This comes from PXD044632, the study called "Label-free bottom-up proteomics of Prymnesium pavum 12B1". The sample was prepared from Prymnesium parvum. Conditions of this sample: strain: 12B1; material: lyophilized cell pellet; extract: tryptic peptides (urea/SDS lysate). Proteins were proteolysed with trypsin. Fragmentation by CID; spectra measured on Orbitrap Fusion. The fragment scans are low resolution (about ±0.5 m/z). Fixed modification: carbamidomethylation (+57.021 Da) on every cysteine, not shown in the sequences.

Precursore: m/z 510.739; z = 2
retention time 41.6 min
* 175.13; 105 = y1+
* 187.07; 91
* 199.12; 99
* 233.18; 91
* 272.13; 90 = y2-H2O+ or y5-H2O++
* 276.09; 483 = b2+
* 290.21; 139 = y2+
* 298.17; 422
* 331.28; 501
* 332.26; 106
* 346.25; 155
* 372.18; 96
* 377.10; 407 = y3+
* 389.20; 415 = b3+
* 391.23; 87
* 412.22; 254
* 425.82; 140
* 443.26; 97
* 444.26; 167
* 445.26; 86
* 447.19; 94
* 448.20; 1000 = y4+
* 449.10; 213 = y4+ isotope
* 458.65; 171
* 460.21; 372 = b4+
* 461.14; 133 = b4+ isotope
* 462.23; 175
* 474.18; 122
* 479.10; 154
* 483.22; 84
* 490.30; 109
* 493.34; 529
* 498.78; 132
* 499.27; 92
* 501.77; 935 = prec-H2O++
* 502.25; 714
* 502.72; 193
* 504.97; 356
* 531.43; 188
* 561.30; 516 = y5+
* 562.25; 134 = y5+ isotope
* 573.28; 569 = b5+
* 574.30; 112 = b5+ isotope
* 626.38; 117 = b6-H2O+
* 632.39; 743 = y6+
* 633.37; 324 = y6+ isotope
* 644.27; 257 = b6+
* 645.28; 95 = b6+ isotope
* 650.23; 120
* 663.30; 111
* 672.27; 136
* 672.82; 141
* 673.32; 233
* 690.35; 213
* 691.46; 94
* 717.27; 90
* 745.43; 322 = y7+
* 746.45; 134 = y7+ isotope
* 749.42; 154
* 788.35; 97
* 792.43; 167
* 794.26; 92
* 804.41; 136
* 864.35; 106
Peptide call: DCIAIASDR, probability 99%
Explained intensity: 51%; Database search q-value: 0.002; Protein: Proteasome subunit beta (AB1Y20_004727, A0AB34IX47); Organism: Prymnesium parvum